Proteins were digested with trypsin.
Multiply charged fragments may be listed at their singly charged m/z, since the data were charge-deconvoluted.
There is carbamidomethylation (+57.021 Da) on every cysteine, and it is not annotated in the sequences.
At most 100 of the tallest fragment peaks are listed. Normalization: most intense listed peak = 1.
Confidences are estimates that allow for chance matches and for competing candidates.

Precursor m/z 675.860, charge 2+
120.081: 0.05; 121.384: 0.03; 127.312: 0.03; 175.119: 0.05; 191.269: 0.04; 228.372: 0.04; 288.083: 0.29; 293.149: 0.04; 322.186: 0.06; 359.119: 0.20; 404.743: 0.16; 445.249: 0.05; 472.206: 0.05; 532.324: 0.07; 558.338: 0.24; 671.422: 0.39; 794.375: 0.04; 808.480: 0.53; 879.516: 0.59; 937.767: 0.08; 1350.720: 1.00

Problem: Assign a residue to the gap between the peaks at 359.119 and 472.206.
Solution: Gap 113.087: leucine or isoleucine (L/I), residue mass 113.084.

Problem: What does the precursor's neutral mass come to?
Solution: 1349.705 Da = 2 × (m/z − 1.00728).

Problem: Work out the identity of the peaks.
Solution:
parent 1350.720
y9 879.516
y8 808.480
y7 671.422
b3 288.083
y6 558.338
b4 359.119
y8^2 404.743
y11^2 532.324
int(LAH) 322.186
b5 472.206
y1 175.119
y5 445.249

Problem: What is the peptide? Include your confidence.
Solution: DGDALAHLLAAAGR
ID confidence: near certain

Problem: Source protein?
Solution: Fatty acid synthase (LOC113498344, A0A7E5W0P0, Trichoplusia ni), residues 801 to 814.

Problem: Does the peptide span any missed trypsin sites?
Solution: Zero missed sites.

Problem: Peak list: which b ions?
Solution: b3, b4 and b5.